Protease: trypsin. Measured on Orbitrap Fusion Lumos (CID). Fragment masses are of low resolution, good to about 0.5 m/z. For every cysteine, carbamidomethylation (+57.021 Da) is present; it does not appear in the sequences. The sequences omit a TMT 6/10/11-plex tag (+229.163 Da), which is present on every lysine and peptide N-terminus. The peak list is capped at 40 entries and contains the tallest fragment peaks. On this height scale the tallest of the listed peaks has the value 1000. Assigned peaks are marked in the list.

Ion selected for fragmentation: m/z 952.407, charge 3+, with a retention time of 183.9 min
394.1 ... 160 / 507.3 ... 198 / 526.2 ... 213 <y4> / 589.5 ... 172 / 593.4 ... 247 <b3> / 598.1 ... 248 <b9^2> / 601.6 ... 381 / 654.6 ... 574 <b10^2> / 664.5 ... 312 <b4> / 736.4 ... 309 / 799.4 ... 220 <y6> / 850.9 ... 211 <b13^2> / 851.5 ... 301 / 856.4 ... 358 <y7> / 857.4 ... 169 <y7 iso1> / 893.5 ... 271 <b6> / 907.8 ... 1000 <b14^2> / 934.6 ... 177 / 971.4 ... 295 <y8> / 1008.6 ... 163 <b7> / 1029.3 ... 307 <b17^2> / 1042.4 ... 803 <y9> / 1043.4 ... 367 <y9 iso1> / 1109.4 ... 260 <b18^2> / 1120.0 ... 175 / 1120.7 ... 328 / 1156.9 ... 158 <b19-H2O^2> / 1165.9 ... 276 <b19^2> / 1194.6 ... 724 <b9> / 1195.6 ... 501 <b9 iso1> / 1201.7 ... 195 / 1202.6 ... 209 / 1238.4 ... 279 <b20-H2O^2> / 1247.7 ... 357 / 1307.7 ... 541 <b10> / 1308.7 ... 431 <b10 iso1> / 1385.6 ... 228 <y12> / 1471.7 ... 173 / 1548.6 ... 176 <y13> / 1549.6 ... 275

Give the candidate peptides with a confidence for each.
SYLADNDGEIYDDIADGCIYDND, 99%